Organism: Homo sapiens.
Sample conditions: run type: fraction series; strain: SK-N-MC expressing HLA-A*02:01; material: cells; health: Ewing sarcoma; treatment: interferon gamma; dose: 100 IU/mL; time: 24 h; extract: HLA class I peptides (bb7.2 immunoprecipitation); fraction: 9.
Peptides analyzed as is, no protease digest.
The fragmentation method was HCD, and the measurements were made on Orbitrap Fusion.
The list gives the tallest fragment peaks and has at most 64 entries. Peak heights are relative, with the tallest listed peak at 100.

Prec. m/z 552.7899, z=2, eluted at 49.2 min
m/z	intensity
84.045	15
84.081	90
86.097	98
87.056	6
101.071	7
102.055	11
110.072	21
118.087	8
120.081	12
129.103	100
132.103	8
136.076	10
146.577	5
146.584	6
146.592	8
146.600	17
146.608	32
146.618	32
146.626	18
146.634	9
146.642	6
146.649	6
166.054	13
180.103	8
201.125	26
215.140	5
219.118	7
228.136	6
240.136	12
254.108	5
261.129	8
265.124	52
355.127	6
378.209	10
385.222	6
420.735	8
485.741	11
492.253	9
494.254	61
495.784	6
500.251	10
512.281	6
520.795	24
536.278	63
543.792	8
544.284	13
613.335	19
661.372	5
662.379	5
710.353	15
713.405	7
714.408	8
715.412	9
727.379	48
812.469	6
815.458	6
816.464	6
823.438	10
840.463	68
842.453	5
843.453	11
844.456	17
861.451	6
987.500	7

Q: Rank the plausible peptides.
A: KQQDLNIM(+15.99)V
Probability: 99%

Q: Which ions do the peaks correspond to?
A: imm Q-NH3 at 84.045, imm K-NH3 at 84.081, imm L/I at 86.097, imm N at 87.056, imm Q at 101.071, y1+ at 118.087, y2-CH4SO+ at 201.125, int LN at 228.136, b2-NH3+ at 240.136, int IM(+15.99) at 261.129, y2+ at 265.124, y3+ at 378.209, b3+ at 385.222, b7++ at 420.735, b8-NH3++ at 485.741, y4+ at 492.253, b8++ at 494.254, b4+ at 500.251, p-CH4SO++ at 520.795, p-H2O++ at 543.792, p-NH3++ at 544.284, b5+ at 613.335, b6-NH3+ at 710.353, b6+ at 727.379, a7+ at 812.469, b7-NH3+ at 823.438, b7+ at 840.463, b8+ at 987.500

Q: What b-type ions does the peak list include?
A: b3, b4, b5, b6, b7 and b8.

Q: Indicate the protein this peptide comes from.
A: Microtubule-associated protein 1B (MAP1B, P46821), residues 2439 to 2447.